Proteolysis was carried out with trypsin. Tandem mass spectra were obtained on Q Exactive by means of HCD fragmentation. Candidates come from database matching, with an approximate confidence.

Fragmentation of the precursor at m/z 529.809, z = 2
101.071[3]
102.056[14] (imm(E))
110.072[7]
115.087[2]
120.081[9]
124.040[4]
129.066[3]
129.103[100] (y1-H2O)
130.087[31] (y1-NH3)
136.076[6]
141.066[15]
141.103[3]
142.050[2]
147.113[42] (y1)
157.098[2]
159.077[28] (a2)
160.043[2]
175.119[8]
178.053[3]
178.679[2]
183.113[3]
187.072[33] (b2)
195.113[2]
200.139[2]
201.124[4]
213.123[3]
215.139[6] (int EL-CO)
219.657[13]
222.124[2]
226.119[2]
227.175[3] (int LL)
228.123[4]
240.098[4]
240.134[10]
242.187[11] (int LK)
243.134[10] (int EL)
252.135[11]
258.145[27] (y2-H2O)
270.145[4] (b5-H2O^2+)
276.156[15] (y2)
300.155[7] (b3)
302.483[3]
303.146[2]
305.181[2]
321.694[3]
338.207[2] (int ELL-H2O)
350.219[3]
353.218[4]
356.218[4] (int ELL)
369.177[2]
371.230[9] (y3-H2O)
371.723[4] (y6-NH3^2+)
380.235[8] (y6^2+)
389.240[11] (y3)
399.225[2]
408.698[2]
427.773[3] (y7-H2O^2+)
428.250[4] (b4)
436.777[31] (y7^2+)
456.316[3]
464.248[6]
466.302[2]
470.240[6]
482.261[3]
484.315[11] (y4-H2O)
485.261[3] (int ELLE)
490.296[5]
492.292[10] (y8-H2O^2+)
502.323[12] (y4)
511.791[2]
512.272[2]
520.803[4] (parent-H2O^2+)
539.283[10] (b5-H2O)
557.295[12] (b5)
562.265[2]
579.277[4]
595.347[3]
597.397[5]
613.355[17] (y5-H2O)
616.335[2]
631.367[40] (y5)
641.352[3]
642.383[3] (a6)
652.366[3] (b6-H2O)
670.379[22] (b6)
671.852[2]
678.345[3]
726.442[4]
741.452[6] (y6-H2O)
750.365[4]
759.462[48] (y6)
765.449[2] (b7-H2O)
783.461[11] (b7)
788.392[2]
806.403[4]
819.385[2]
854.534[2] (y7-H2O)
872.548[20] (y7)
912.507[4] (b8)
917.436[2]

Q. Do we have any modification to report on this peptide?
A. None.

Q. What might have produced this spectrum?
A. GELKELLEK, 99%

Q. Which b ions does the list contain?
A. b2, b3, b4, b5, b6, b7 and b8.

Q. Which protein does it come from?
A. Filaggrin-2 (FLG2, Q5D862), residues 31 to 39.